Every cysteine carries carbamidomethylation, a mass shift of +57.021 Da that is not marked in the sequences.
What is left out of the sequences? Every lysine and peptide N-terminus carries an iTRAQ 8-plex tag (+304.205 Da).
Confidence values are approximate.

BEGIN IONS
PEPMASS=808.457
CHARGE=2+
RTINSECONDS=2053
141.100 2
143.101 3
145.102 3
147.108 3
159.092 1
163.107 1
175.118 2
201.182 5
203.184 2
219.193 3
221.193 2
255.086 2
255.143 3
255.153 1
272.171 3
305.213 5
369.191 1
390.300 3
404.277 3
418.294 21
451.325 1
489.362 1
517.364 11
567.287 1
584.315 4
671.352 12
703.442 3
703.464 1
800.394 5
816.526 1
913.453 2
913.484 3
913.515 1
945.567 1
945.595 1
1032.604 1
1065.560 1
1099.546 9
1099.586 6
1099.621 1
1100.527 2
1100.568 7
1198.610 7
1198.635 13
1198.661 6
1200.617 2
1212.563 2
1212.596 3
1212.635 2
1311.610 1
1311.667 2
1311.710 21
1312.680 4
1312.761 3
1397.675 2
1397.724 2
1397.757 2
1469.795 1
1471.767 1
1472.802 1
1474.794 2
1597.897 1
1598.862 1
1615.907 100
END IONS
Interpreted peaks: immonium W = 159.092; y1 = 175.118; y2-NH3 = 255.143; y2 = 272.171; whole tag = 305.213; y3-NH3 = 369.191; a1 = 390.300; b1 = 418.294; a2 = 489.362; b2 = 517.364; y5-NH3 = 567.287; y5 = 584.315; y6 = 671.352; b3 = 703.442; y7 = 800.394; b4 = 816.526; y8 = 913.484; b5 = 945.567; b6 = 1032.604; y9 = 1099.546; y10 = 1198.610; p = 1615.907
Rank 1: LVWLESPTNPR
Estimated confidence: 99%
Modifications: only the fixed ones | Formula: C67[13C]7H118N19[15N]O20 | Theoretical neutral mass: 1614.9036 Da | Stretches of unproven order: P7-N9

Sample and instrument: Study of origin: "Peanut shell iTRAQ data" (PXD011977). The sample derives from Arachis hypogaea. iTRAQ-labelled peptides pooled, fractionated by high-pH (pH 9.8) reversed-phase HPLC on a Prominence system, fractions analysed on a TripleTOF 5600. The sample: run type: fraction series; material: shell; extract: high-pH reversed-phase peptide fraction; itraq channels: mixed treatment conditions. enzyme=trypsin. The instrument in this experiment was TripleTOF 5600.